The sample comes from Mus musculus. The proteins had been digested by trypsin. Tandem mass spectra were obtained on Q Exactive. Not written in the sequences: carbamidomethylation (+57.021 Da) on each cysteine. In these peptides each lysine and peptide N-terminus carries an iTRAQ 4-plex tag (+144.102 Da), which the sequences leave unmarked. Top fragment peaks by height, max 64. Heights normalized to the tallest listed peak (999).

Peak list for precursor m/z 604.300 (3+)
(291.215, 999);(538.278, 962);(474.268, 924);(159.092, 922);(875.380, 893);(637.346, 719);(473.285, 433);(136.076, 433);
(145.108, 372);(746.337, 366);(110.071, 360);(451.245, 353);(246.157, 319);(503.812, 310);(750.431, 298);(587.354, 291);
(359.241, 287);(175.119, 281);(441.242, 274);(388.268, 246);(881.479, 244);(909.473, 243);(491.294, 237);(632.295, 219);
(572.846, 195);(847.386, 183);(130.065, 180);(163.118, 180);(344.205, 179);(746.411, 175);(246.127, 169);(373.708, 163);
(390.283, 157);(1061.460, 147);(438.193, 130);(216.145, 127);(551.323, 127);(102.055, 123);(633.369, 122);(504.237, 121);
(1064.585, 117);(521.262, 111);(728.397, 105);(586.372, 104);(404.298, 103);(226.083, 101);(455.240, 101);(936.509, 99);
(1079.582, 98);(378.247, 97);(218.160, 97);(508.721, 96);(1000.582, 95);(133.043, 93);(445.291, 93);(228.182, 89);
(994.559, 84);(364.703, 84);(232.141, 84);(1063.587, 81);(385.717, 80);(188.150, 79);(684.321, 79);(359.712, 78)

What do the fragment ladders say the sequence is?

The precursor ion (m/z 604.300, charge 3+) has a neutral mass of 1809.878 Da.

y series, reading in from the C-terminus, initial value water plus a proton (19.018):
y1 291.215: +272.197 = K(+144.10)
y2 451.245: +160.030 = C(+57.02)
y3 538.278: +87.033 = S
y4 637.346: +99.068 = V
y5 750.431: +113.085 = L/I
y6 936.509: +186.078 = W
MH+ exceeds the last y ion by 874.38, corresponding to a gap, not read here

b-ion series, N-terminus onward, starting at 1.007 (a proton):
b1 216.145: +215.138 = A with the terminal +144.10
b2 344.205: +128.060 = Q
b3 504.237: +160.032 = C(+57.02)
b4 632.295: +128.058 = Q
b5 746.337: +114.042 = N
b6 875.380: +129.043 = E
b7 1061.460: +186.080 = W

The peptide comes out as AQCQNEWLVSCK, calculated mass 1809.875 Da. These steps cannot tell L from I.

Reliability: secure
Explained peaks: 291.215 = y1 | 451.245 = y2 | 538.278 = y3 | 637.346 = y4 | 750.431 = y5 | 936.509 = y6 | 216.145 = b1 | 344.205 = b2 | 504.237 = b3 | 632.295 = b4 | 746.337 = b5 | 875.380 = b6 | 1061.460 = b7 | 188.150 = a1 | 847.386 = a6 | 102.055 = imm E | 133.043 = imm C(cam) | 159.092 = imm W | 145.108 = tag ion